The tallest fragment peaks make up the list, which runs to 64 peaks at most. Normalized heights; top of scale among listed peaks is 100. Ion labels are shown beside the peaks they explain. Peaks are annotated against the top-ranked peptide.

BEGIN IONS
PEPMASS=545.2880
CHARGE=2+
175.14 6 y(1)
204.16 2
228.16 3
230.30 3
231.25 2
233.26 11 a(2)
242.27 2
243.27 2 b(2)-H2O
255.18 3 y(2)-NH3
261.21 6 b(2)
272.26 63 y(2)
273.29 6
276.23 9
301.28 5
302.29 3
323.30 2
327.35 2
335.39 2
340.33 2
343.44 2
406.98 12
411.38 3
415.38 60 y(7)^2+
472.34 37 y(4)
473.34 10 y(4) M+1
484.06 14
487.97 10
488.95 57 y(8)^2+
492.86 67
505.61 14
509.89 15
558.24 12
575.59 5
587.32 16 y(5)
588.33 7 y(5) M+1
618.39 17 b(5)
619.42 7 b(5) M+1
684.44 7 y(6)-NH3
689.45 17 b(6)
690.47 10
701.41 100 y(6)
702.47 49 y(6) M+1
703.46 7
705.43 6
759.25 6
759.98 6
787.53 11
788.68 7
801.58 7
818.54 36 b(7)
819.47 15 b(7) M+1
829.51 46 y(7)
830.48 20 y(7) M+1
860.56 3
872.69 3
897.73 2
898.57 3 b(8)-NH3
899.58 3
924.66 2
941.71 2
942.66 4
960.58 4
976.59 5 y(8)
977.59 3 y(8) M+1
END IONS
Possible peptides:
* IFKNDAEPR [near certain]
PTMs: none
Elemental formula: C48H76N14O15
Error: -0.0 ppm
Explained intensity: 68%
Backbone bonds with an ion: 8 of 8
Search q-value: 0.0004

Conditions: Digestion was done with trypsin. The data come from LTQ Orbitrap Velos. MS2 resolution: low (0.5 m/z tolerance).